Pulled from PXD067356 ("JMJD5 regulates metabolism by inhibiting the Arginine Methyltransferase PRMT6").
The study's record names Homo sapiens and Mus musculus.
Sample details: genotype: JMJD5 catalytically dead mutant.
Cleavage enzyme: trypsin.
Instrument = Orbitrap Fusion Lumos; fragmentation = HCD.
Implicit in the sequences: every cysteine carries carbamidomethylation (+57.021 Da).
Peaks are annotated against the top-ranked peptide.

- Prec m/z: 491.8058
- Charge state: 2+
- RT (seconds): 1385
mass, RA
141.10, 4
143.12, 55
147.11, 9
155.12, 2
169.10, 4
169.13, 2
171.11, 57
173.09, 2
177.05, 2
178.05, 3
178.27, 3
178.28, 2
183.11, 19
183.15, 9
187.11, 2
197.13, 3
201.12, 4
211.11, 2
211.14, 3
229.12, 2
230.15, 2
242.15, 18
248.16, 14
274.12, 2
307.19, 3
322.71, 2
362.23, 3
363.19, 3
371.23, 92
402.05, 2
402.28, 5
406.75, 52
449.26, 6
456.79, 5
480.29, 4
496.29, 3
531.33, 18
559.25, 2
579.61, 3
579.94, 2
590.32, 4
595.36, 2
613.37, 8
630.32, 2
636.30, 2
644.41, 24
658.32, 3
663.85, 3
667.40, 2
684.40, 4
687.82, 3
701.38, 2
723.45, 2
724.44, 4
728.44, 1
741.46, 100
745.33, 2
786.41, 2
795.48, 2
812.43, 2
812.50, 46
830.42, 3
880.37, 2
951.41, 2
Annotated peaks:
y(1)+ 147.11
y(3)+ 402.28
y(4)+ 531.33
y(5)+ 644.41
y(5)++ 322.71
y(6)+ 741.46
y(6)++ 371.23
y(7)+ 812.50
y(7)++ 406.75
b(2)+ 171.11
b(3)+ 242.15
y(6)-H2O+ 723.45
y(6)-NH3+ 724.44
y(6)-H2O++ 362.23
y(7)-NH3+ 795.48
a(2)+ 143.12
int(AP-CO) 141.10
int(AP) 169.10
int(PI-CO) 183.15
int(PI) 211.14
int(PIER) 496.29
int(PIERV) 595.36
Best match: AVAPIERVK, near certain
Chemical formula: C44H79N13O12 | Precursor mass error: -0.1 ppm | Share of listed intensity explained: 79% | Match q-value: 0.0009 | Specificity: one end was not made by the enzyme | Residues the ladder does not order: A1-V2, R7-V8